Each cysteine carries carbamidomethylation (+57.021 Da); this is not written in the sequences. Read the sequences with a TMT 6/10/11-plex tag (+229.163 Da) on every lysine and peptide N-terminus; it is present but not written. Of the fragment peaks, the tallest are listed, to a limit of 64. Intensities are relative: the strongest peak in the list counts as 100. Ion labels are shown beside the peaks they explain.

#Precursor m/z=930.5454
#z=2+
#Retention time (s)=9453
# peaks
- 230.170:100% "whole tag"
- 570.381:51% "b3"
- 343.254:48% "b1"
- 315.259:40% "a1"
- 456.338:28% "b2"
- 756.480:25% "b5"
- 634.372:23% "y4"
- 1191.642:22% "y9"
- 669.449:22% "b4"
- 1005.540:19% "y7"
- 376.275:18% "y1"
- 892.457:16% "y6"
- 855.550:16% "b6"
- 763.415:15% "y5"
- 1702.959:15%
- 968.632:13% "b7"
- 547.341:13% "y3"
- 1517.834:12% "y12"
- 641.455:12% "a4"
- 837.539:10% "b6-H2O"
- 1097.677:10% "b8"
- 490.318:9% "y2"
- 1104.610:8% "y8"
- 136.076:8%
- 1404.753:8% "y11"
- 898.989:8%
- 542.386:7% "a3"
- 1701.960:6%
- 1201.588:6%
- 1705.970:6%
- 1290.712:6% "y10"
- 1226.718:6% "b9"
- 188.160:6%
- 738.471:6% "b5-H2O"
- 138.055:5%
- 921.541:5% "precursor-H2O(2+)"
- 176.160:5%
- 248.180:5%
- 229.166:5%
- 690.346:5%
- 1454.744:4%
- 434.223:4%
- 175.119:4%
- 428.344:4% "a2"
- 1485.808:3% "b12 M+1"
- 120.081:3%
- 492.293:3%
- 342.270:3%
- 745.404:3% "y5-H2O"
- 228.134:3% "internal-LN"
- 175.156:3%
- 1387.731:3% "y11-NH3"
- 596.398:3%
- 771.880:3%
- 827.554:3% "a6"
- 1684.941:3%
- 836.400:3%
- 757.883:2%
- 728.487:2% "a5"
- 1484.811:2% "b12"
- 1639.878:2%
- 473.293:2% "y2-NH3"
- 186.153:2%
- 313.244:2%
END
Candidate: ILNVSVIEESGNK
Confidence: near certain, 99%
Elemental formula: C76[13C]8H144N18[15N]2O26
Calculated mass: 1859.0770 Da
Explained intensity: 83%
Bonds covered: 12 of 12
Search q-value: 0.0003
Taxon: Homo sapiens
Observed mass: 1859.076 Da
Order not fixed by the main ion series: none

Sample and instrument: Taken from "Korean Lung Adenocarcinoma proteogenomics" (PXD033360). The sample under study is from Homo sapiens. Sample conditions: material: lung tissue; clinical group: never-smoker lung adenocarcinoma without EGFR or ALK alteration; extract: tryptic peptides, high-pH reversed-phase fraction, global proteome; fraction: 8. The proteins had been digested by trypsin. Precursors were fragmented using HCD; instrument: Q Exactive.